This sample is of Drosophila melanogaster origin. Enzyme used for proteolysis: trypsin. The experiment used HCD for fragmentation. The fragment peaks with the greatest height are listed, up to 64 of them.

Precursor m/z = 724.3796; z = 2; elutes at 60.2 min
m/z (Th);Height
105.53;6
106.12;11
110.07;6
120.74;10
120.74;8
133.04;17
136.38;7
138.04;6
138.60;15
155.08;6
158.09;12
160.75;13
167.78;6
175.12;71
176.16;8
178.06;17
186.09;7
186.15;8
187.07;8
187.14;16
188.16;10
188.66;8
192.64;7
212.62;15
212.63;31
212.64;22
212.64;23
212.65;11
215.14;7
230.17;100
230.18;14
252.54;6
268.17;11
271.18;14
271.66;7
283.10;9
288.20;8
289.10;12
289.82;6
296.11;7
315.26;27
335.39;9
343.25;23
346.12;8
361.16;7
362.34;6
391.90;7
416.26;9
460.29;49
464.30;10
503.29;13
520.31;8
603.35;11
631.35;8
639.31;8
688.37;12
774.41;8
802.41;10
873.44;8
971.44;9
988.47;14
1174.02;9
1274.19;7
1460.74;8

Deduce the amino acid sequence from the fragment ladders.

Neutral mass 1446.745 Da (precursor m/z 724.3796, 2+).

Take water plus a proton (19.018) as the start and read the y series from the C-terminus:
y1 175.12: +156.10 = R
y2 288.20: +113.08 = L/I
y4 460.29: +172.09 = perhaps A + T (order unknown)
Last y ion to MH+: 987.46 = an unassigned stretch

From the N-terminus, the b series, with one proton (1.007) as its origin:
b1 343.25: +342.24 = L/I with the terminal +229.16
b2 503.29: +160.04 = C(+57.02)
b3 631.35: +128.06 = Q
b4 688.37: +57.02 = G
b5 802.41: +114.04 = N
b6 873.44: +71.03 = A
b7 988.47: +115.03 = D

The steps fix (tmt)-LC(cam)QGNAD<172.09>LR, where a mass stands for residues that they leave open. Leu and Ile weigh the same, so both are written L.

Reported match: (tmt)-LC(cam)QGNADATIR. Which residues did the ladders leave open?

AT weighs 172.085, for the gap of 172.09.
The whole peptide comes to 1446.745 Da, against 1446.745 measured.

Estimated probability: 99%
What each peak is:
m/z 133.04: imm(C(cam))
m/z 158.09: y1-NH3
m/z 175.12: y1
m/z 230.17: cleaved tag
m/z 271.18: y2-NH3
m/z 288.20: y2
m/z 315.26: a1
m/z 343.25: b1
m/z 346.12: C(cam)QG internal
m/z 460.29: y4
m/z 503.29: b2
m/z 603.35: a3
m/z 631.35: b3
m/z 688.37: b4
m/z 774.41: a5
m/z 802.41: b5
m/z 873.44: b6
m/z 971.44: b7-NH3
m/z 988.47: b7